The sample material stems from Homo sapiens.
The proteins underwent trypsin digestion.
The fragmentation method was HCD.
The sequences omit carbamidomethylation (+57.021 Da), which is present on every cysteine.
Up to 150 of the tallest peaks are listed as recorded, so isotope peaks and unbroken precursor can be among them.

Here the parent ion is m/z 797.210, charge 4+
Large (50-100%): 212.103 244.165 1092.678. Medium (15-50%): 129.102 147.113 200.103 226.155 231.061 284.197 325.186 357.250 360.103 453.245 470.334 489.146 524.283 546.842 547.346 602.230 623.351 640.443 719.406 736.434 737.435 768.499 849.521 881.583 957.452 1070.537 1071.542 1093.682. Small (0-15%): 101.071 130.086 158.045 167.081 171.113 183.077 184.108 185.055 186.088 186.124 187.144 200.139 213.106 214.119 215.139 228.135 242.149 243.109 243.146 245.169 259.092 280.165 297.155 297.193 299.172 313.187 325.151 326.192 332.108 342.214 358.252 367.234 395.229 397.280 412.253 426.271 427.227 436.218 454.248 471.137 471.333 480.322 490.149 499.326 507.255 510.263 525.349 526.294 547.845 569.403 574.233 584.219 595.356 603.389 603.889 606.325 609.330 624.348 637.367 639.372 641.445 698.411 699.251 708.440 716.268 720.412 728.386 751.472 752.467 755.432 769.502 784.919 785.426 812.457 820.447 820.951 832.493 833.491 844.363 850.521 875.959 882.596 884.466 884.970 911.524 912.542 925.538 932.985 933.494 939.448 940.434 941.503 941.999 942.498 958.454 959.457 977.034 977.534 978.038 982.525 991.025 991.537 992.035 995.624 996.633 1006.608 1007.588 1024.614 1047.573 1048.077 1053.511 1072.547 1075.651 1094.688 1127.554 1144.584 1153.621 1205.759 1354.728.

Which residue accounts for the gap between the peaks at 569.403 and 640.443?
The difference is 71.040, which corresponds to alanine (A), residue mass 71.037.

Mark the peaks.
y1+ +K 147.113, y2+ +P 244.165, y3+ +L 357.250, y4+ +L 470.334, y5+ +V 569.403, y6+ +A 640.443, y7+ +Q 768.499, y8+ +I 881.583, y9+ +N 995.624, y10+ +P 1092.678, y10++ 546.842, y11+ +L 1205.759, y11++ 603.389, b2+ +N(deam)D 231.061, b3+ +E 360.103, b4+ +E 489.146, b5+ +L 602.230, b6+ +N 716.268, b7+ +K 844.363, b8+ +L 957.452, b9+ +L 1070.537, b10+ +G 1127.554, b12+ +KV 1354.728, b13++ +T 728.386, b15++ +IA 820.447, b16++ +Q 884.466, b18++ +GG 941.503, b19++ +V 991.025, b20++ +L 1047.573, y1-H2O+ 129.102, y1-NH3+ 130.086, y2-H2O+ 226.155, y7-NH3+ 751.472, y10-NH3+ 1075.651, b4-H2O+ 471.137, b5-H2O+ 584.219, b6-NH3+ 699.251, b8-H2O+ 939.448, b8-NH3+ 940.434, b9-NH3+ 1053.511, b16-NH3++ 875.959, b18-NH3++ 932.985, b19-NH3++ 982.525, a3+ 332.108, a5+ 574.233, int LG 171.113, int PN-CO 184.108, int QG 186.088, int GK 186.124, int TI-CO 187.144, int AQ 200.103, int LN-CO 200.139, int PN 212.103, int GGV 214.119, int TI 215.139, int LN 228.135, int IQ 242.149, int QGG 243.109, int NK 243.146, int EE 259.092, int LLG 284.197, int QAV 299.172, int IAQ 313.187, int LPN 325.186, int GVLP 367.234, int AVLL 397.280, int IQAV 412.253, int NIQA 427.227, int PNIQ 453.245, int PNIQA 524.283, int PNIQAV 623.351, imm(Q) 101.071, int PN isotope 213.106, y2+ isotope 245.169, int LPN isotope 326.192, y3+ isotope 358.252, int PNIQ isotope 454.248, y4+ isotope 471.333, b4+ isotope 490.149, y10++ isotope 547.346, y10++ 2nd isotope 547.845, y11++ isotope 603.889, int PNIQAV isotope 624.348, y6+ isotope 641.445, y7+ isotope 769.502, b15++ isotope 820.951, b16++ isotope 884.970, b18-NH3++ isotope 933.494, b18++ isotope 941.999, b18++ 2nd isotope 942.498, b8+ isotope 958.454, b8+ 2nd isotope 959.457, y9+ isotope 996.633, b20++ isotope 1048.077, b9+ isotope 1071.542, b9+ 2nd isotope 1072.547, y10+ isotope 1093.682, y10+ 2nd isotope 1094.688

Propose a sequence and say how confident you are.
N(deam)DEELNKLLGKVTIAQGGVLPNIQAVLLPK
Probability: 99%

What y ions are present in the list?
y1, y2, y3, y4, y5, y6, y7, y8, y9, y10 and y11.